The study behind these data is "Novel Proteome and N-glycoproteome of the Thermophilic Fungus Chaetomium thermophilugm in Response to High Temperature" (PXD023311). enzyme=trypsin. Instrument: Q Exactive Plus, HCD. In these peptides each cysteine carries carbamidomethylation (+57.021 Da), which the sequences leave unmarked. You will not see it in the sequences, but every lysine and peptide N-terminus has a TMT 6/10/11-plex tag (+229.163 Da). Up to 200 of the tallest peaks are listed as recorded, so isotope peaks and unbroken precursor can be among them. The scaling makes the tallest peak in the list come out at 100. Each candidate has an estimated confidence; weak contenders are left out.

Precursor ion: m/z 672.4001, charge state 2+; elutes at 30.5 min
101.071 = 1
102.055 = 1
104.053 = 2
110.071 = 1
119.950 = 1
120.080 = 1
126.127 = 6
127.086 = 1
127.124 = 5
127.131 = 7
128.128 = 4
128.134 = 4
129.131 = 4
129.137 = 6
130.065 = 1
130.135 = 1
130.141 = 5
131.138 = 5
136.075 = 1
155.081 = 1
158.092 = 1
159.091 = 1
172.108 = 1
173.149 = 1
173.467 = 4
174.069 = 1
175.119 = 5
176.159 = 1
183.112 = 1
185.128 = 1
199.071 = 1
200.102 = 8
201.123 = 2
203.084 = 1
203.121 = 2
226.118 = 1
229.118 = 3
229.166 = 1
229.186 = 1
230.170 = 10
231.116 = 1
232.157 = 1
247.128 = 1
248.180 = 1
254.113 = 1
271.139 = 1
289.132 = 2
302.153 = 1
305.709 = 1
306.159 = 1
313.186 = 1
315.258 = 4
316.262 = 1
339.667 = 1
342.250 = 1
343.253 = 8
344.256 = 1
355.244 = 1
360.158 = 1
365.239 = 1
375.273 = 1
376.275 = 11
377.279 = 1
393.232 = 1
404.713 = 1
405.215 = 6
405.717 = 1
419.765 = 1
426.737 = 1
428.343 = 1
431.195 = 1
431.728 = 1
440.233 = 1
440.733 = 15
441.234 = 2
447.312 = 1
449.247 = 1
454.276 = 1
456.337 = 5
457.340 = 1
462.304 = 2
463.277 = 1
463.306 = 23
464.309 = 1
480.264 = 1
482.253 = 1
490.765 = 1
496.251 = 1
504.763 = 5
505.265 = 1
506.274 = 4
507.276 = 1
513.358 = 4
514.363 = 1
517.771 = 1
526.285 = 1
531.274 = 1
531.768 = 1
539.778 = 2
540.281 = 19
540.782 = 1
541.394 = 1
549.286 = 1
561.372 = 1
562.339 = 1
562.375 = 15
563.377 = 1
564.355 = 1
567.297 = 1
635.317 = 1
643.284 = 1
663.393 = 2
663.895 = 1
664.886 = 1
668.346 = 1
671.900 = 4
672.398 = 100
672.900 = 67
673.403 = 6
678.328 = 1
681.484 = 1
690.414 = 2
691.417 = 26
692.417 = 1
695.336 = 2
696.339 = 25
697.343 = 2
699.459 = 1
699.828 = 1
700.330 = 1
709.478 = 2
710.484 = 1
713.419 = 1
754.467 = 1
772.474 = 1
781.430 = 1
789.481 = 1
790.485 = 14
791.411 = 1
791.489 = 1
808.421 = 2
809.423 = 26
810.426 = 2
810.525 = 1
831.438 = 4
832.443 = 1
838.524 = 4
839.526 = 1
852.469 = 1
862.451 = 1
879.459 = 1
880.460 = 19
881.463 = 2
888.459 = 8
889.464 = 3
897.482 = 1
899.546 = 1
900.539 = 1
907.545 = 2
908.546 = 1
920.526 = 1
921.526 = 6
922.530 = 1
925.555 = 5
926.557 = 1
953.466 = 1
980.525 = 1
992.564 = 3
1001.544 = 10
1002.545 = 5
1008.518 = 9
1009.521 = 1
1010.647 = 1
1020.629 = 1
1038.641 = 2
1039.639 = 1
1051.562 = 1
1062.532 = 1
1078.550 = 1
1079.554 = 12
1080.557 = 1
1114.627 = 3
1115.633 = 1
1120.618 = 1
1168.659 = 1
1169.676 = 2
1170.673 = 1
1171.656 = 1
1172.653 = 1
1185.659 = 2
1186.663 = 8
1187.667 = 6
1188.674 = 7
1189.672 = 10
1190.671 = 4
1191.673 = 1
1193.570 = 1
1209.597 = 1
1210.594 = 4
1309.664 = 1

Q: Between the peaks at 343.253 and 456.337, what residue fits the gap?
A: Taking the difference yields 113.084, in agreement with leucine or isoleucine (L/I), residue mass 113.084.

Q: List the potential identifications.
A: LLGPVESIMR
Confidence: secure, 99%

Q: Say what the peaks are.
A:
175.119 y1+
306.159 y2+
506.274 y4+
635.317 y5+
831.438 y7+
888.459 y8+
1001.544 y9+
343.253 b1+
456.337 b2+
513.358 b3+
709.478 b5+
838.524 b6+
925.555 b7+
1038.641 b8+
1169.676 b9+
158.092 y1-NH3+
289.132 y2-NH3+
907.545 b7-H2O+
1020.629 b8-H2O+
315.258 a1+
428.343 a2+
681.484 a5+
810.525 a6+
1010.647 a8+
663.393 prec-H2O++
672.398 prec++
102.055 Imm-E
104.053 Imm-M
230.170 cleaved tag
126.127 reporter
127.124 reporter
127.131 reporter
128.128 reporter
128.134 reporter
129.131 reporter
129.137 reporter
130.135 reporter
130.141 reporter
131.138 reporter
316.262 a1+ iso1
344.256 b1+ iso1
457.340 b2+ iso1
507.276 y4+ iso1
514.363 b3+ iso1
663.895 prec-H2O++ iso1
672.900 prec++ iso1
673.403 prec++ iso2
710.484 b5+ iso1
832.443 y7+ iso1
839.526 b6+ iso1
889.464 y8+ iso1
908.546 b7-H2O+ iso1
926.557 b7+ iso1
1002.545 y9+ iso1
1039.639 b8+ iso1
1170.673 b9+ iso1